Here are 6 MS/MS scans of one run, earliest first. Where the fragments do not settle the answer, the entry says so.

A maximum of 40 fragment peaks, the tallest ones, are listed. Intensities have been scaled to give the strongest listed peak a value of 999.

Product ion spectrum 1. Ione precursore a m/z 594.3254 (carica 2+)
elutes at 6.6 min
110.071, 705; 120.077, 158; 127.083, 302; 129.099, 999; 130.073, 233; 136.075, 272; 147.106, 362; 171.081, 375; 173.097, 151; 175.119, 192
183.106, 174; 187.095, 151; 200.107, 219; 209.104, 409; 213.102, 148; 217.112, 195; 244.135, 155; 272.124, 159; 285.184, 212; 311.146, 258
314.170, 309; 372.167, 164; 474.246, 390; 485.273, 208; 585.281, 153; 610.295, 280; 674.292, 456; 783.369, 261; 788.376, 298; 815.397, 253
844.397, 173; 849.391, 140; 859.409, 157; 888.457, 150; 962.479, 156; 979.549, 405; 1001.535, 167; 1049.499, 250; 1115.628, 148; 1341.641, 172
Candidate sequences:
1. AHYLADELKK (prob. 60%)
What each peak is: 110.071 [H immonium], 136.075 [Y immonium], 209.104 [b2], 372.167 [b3], 979.549 [y8]

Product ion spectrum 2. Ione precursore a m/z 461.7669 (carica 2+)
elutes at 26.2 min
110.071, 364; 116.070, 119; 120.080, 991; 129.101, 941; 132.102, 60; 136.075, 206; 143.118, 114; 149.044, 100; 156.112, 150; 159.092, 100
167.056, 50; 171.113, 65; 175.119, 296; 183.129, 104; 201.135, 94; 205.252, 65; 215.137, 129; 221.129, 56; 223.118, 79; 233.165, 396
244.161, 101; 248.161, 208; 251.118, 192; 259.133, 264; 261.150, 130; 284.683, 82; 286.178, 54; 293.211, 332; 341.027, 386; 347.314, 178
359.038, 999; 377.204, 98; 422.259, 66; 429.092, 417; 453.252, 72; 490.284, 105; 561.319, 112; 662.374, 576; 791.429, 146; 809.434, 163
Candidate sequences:
1. LFTALETK (prob. 99%)
Elemental formula: C43H71N9O13
Bond coverage: 6 of 7
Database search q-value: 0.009
Stretches of unproven order: T7-K8
What each peak is: 120.080 [F immonium], 129.101 [y1-H2O], 233.165 [a2], 248.161 [y2], 377.204 [y3], 453.252 [precursor-NH3++], 490.284 [y4], 561.319 [y5], 662.374 [y6], 791.429 [y7-H2O], 809.434 [y7]

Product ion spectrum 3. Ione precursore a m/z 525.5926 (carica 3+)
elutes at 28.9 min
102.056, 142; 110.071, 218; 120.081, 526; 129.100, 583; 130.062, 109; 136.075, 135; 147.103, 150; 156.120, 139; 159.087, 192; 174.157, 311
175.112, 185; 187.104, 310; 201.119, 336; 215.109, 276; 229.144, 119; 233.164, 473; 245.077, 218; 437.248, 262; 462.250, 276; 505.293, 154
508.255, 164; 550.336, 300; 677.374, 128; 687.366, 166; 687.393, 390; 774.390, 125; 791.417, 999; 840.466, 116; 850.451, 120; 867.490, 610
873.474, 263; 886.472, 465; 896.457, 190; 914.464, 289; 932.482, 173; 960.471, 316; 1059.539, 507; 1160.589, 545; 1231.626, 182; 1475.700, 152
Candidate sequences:
1. VDEATGEWHIVYR (prob. 99%)
Elemental formula: C71H103N19O22
Bond coverage: 8 of 12
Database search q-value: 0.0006
Stretches of unproven order: D2-E3, G6-E7, V11-R13
What each peak is: 102.056 [E immonium], 110.071 [H immonium], 136.075 [Y immonium], 437.248 [y3], 550.336 [y4], 687.393 [y5], 873.474 [y6], 1059.539 [y8], 1160.589 [y9], 1231.626 [y10], 1475.700 [y12]

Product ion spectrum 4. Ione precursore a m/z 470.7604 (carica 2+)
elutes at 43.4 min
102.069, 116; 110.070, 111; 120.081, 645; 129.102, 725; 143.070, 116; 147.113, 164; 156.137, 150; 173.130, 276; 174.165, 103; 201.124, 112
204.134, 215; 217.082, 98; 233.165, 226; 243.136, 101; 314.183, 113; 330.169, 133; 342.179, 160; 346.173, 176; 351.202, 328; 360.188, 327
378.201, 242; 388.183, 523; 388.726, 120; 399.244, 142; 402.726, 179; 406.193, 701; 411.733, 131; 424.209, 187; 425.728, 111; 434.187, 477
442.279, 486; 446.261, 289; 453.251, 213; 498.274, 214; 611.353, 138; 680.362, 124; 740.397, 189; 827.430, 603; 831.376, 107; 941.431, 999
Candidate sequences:
1. LSELFFGK (prob. 99%)
Elemental formula: C46H69N9O12
Bond coverage: 7 of 7
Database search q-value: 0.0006
Stretches of unproven order: none
What each peak is: 120.081 [F immonium], 129.102 [y1-H2O], 147.113 [y1], 173.130 [a2], 201.124 [b2], 204.134 [y2], 330.169 [b3], 351.202 [y3], 498.274 [y4], 611.353 [y5], 740.397 [y6], 827.430 [y7]

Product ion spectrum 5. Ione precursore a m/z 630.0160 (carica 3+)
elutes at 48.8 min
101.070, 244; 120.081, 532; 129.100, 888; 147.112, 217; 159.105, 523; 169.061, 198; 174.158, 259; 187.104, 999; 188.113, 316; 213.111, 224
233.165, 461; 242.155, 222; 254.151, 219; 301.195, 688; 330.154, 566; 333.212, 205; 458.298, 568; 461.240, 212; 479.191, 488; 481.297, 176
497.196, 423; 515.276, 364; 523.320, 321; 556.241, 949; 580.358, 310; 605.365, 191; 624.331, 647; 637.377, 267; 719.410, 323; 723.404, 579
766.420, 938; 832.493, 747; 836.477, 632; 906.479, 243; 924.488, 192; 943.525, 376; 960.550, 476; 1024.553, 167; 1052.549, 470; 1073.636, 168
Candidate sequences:
1. RPNLVGEASQLVYQSVK (prob. 99%)
Elemental formula: C83H138N24O26
Bond coverage: 9 of 16
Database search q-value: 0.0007
Stretches of unproven order: R1-V5, A8-S9, Y13-Q14, S15-V16
What each peak is: 101.070 [Q immonium], 129.100 [y1-H2O], 147.112 [y1], 333.212 [y3], 580.358 [b5], 624.331 [y5], 637.377 [b6], 723.404 [y6], 766.420 [b7], 836.477 [y7], 906.479 [b9-H2O], 924.488 [b9], 1024.553 [a10], 1052.549 [b10]

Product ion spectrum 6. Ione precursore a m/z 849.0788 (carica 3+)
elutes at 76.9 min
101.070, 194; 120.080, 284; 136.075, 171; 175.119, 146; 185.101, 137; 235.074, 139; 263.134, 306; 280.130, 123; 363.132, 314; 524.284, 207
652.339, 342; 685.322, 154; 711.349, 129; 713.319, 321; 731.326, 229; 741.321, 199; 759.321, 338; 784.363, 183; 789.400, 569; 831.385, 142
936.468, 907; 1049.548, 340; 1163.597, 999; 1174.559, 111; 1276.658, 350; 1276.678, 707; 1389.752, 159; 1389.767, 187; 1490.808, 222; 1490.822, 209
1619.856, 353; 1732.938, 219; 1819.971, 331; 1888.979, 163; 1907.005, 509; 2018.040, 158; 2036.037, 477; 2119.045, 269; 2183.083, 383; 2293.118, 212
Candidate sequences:
1. M(ox)SQM(ox)ESSIETIINIFHQYSVR (prob. 90%)
Elemental formula: C109H173N29O37S2
Bond coverage: 17 of 20
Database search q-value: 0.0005
Stretches of unproven order: M1-S2, Y18-V20
What each peak is: 101.070 [Q immonium], 120.080 [F immonium], 136.075 [Y immonium], 175.119 [y1], 235.074 [b2], 363.132 [b3], 524.284 [y4], 652.339 [y5], 789.400 [y6], 936.468 [y7], 1049.548 [y8], 1163.597 [y9], 1276.678 [y10], 1389.767 [y11], 1490.808 [y12], 1619.856 [y13], 1732.938 [y14], 1819.971 [y15], 1888.979 [y16-H2O], 1907.005 [y16], 2018.040 [y17-H2O], 2036.037 [y17], 2183.083 [y18], 2293.118 [y19-H2O]

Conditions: enzyme=trypsin.